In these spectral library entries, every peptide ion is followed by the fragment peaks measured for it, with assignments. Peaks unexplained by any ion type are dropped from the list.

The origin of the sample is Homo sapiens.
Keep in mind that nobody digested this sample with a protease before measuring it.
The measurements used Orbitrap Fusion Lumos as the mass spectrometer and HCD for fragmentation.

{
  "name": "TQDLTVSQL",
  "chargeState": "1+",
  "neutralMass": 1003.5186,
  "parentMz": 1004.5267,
  "ions": [[230.113, 50, "b2"], [242.149, 6, "y2-H2O"], [260.160, 11, "y2"], [312.155, 27, "internal-DLT-H2O"], [330.165, 23, "internal-DLT"], [345.140, 100, "b3"], [347.192, 11, "y3"], [357.178, 9, "internal-QDL"], [430.230, 12, "a4"], [440.215, 14, "b4-H2O"], [458.224, 17, "b4"], [529.298, 6, "y5-H2O"], [541.261, 36, "b5-H2O"], [559.272, 21, "b5"], [640.330, 27, "b6-H2O"]]
}
How sure: 99%

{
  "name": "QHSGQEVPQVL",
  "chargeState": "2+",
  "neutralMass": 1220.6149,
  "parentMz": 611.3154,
  "ions": [[132.102, 5, "y1"], [198.123, 9, "internal-PQ-CO"], [226.118, 79, "internal-PQ"], [228.134, 3, "internal-QV"], [231.170, 16, "y2"], [248.113, 3, "b2-H2O"], [249.098, 5, "b2-NH3"], [266.124, 5, "b2"], [325.187, 34, "internal-VPQ"], [383.678, 7, "b7^2"], [432.205, 4, "b8^2"], [439.254, 9, "y4-NH3"], [456.282, 40, "y4"], [487.228, 3, "b9-H2O^2"], [496.232, 13, "b9^2"], [521.210, 9, "b5-NH3"], [545.767, 3, "b10^2"], [649.267, 10, "b6-H2O"], [650.253, 22, "b6-NH3"], [667.279, 22, "b6"], [738.355, 8, "a7"], [748.337, 35, "b7-H2O"], [749.323, 39, "b7-NH3"], [766.348, 100, "b7"], [863.402, 5, "b8"], [973.444, 12, "b9-H2O"], [974.439, 18, "b9-NH3"], [991.459, 28, "b9"]]
}
How sure: 99%